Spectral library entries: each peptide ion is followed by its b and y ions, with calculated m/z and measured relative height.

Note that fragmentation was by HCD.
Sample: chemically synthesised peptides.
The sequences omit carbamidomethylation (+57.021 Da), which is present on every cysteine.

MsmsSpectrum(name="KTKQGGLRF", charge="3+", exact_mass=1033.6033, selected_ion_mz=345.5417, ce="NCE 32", mz_values=[166.086,179.626,230.150,322.187,358.245,403.238,435.271,453.761,492.293,549.314,677.373,805.468], intensity_values=[13,4,35,23,2,19,13,6,25,98,100,2], annotation=["y1","b3++","b2","y2","b3","y7++","y3","y8++","y4","y5","y6","y7"])

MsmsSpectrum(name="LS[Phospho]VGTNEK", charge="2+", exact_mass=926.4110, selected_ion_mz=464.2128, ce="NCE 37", mz_values=[147.113,276.155,281.090,380.158,390.198,491.246,548.267,647.336,814.334], intensity_values=[18,26,7,2,43,26,100,16,1], annotation=["y1","y2","b2","b3","y3","y4","y5","y6","y7"])

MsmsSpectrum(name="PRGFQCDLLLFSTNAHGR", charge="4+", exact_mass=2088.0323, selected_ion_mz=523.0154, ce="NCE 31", mz_values=[175.119,185.103,232.140,254.161,277.643,293.658,311.183,328.167,369.199,371.683,373.674,431.187,440.236,445.217,458.251,487.729,501.759,544.271,554.279,558.301,586.310,600.813,614.844,655.327,672.357,742.359,746.340,752.372,861.367,889.427,974.451,1002.512,1087.535,1115.596], intensity_values=[6,2,19,8,4,12,2,15,24,42,7,100,19,90,13,25,64,5,28,30,35,1,5,37,4,85,3,3,60,49,36,12,12,1], annotation=["y1","y3++","y2","b2","y5++","b5++","b3","y6++","y3","y7++","b6++","b7++","y4","y8++","b4","b8++","y9++","b9++","y5","y10++","b5","b10++","y11++","y6","y12++","y7","b6","y13++","b7","y8","b8","y9","b9","y10"])

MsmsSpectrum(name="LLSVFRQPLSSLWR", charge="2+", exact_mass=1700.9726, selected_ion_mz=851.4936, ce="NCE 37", mz_values=[175.119,227.175,314.207,361.198,561.314,648.346,694.893,716.445,738.410,844.504,858.483,986.542,1054.641,1141.673,1228.705,1341.789,1527.868], intensity_values=[94,50,41,8,11,13,9,33,12,21,100,43,11,7,23,20,16], annotation=["y1","b2","b3","y2","y4","y5","y11++","b6","y12++","b7","y7","y8","b9","b10","b11","b12","b13"])

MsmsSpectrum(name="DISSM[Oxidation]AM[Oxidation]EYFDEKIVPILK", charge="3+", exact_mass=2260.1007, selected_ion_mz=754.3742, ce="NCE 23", mz_values=[229.118,316.150,470.334,527.829,601.363,682.895,747.416,820.934,856.452,897.333,929.970,973.486,1017.002], intensity_values=[42,12,8,6,6,8,4,14,28,2,18,32,100], annotation=["b2","b3","y4","y9++","y10++","y11++","y12++","y13++","y14++","b8","y15++","y16++","y17++"])

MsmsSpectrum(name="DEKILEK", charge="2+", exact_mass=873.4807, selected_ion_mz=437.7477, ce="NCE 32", mz_values=[147.113,245.077,276.155,315.713,373.172,380.234,389.239,486.256,502.324,599.340,630.419,728.383,759.461], intensity_values=[100,14,50,17,21,24,67,43,78,18,61,14,4], annotation=["y1","b2","y2","y5++","b3","y6++","y3","b4","y4","b5","y5","b6","y6"])